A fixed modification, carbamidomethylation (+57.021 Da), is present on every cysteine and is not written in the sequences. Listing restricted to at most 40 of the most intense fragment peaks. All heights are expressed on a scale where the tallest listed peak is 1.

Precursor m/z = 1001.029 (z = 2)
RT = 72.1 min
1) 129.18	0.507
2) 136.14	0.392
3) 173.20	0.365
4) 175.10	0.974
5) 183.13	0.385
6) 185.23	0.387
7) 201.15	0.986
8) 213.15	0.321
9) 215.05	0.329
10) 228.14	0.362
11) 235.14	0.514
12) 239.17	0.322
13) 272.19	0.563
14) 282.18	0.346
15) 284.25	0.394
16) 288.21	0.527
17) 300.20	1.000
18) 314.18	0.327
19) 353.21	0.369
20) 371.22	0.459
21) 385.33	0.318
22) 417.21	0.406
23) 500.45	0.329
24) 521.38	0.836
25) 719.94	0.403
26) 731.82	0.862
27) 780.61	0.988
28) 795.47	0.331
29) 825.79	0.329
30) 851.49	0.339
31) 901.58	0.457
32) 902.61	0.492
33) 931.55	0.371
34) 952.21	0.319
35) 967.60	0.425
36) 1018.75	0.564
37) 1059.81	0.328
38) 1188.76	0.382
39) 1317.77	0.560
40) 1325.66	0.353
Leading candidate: EAVLASIEEQGKLTDELR
Chance of being right: 0.95
Modifications: none
Matched intensity: 39%
Bonds covered: 9 of 17
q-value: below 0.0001
Measured neutral mass: 2000.043 Da
Matched peaks: {"173.20": "a2", "175.10": "y1", "183.13": "b2-H2O", "201.15": "b2", "272.19": "a3", "282.18": "b3-H2O", "288.21": "y2", "300.20": "b3", "417.21": "y3", "851.49": "y15^2", "931.55": "y8", "1059.81": "y9", "1188.76": "y10", "1317.77": "y11"}

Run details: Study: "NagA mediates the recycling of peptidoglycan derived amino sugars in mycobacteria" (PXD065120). The biological material was derived from Mycolicibacterium smegmatis. Enzymatic digestion was performed using trypsin. Spectrometer: Orbitrap Fusion. Low-resolution MS/MS; allow 0.5 m/z on fragment masses.